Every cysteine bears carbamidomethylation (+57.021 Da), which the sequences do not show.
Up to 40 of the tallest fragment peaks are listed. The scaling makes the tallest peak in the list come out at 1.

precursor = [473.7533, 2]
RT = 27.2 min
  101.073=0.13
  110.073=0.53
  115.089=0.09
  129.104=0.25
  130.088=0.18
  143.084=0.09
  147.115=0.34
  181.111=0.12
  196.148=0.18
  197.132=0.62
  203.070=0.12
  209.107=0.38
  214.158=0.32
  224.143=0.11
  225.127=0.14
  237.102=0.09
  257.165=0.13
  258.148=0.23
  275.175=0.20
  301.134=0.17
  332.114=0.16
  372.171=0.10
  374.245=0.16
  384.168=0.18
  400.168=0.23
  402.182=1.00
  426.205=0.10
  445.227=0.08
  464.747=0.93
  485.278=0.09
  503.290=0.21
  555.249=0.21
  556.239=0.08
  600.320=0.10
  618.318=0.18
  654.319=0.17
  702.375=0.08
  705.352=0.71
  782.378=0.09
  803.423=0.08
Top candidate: QLSDEVQK
Match confidence: firm
Other contenders: n/a
Modified residues: none
Chemical formula: C39H67N11O16
Explained intensity: 55%
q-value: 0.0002
Source protein: Ribosome-recycling factor (frr, A0A1D2L3J1)
Position in protein: 155-162
Species: Brochothrix thermosphacta
Measured neutral mass: 945.492 Da
Residues the ladder does not order: Q1-L2
Labelled peaks: 101.073 = a1; 129.104 = y1-H2O; 130.088 = y1-NH3; 147.115 = y1; 203.070 = internal SD; 214.158 = a2; 224.143 = b2-H2O; 225.127 = b2-NH3; 257.165 = y2-H2O; 258.148 = y2-NH3; 275.175 = y2; 332.114 = internal SDE; 374.245 = y3; 426.205 = b4-H2O; 464.747 = prec-H2O++; 485.278 = y4-H2O; 503.290 = y4; 555.249 = b5-H2O; 618.318 = y5; 654.319 = b6-H2O; 705.352 = y6; 782.378 = b7-H2O

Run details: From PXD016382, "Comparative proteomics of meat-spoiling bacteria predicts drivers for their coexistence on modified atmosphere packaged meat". Sample details: material: bacterial cells; medium: meat simulation medium; time: exponential growth phase. Protease: trypsin. Spectra from Q Exactive HF-X, fragmentation method HCD.